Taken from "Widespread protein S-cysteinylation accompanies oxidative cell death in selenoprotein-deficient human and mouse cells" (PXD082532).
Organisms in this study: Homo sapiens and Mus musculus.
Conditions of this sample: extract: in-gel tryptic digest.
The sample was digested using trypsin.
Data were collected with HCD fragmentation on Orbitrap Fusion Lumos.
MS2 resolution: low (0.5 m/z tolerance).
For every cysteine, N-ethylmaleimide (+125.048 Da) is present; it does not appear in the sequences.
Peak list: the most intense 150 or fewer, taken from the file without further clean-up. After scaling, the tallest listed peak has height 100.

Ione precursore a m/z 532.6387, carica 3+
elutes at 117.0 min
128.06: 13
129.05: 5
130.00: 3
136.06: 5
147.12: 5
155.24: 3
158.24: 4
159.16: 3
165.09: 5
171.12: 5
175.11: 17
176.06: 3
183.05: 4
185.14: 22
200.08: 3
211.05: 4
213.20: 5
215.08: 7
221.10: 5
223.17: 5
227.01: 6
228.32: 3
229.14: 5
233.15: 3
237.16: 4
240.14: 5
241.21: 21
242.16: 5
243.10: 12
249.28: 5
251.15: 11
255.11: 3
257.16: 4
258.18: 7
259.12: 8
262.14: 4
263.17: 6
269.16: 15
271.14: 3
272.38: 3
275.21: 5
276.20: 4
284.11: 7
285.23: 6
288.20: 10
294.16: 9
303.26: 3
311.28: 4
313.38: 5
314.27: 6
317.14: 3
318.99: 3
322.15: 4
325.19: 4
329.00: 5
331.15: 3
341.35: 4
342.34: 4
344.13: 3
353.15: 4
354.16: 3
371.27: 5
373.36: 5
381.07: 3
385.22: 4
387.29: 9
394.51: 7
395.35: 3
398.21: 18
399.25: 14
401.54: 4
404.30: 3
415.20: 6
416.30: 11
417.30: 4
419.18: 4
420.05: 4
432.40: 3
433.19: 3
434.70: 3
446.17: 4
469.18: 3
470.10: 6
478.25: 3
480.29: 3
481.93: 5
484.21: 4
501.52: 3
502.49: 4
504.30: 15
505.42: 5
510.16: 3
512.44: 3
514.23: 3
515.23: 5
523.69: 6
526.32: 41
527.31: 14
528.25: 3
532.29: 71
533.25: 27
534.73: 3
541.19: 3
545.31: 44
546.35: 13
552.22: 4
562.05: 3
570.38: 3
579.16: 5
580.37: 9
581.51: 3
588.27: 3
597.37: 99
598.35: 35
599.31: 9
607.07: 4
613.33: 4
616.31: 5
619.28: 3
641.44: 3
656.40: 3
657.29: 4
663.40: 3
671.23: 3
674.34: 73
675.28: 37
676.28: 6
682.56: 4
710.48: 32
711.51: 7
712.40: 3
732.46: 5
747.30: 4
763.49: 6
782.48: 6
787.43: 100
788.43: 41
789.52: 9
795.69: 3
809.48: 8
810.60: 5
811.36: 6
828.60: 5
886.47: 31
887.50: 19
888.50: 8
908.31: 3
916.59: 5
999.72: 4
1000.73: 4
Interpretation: (+42.01)-LLEQALVIEEQLR
Estimated probability: 90%
Chemical formula: C71H122N18O23; Precursor mass error: +0.8 ppm; Explained intensity: 51%; Backbone bonds with an ion: 10 of 12; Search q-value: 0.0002; Stretches of unproven order: L1-L2, Q4-A5
Peak identities: 128.06 a1, 175.11 y1, 241.21 a2, 251.15 b2-H2O, 269.16 b2, 288.20 y2, 398.21 b3, 416.30 y3, 417.30 y3 iso1, 526.32 b4 or b9^2, 545.31 y4, 546.35 y4 iso1, 580.37 b5-NH3, 581.51 b5-NH3 iso1, 597.37 b5, 598.35 b5 iso1, 674.34 y5, 675.28 y5 iso1, 710.48 b6, 787.43 y6, 788.43 y6 iso1, 809.48 b7, 810.60 b7 iso1, 886.47 y7, 887.50 y7 iso1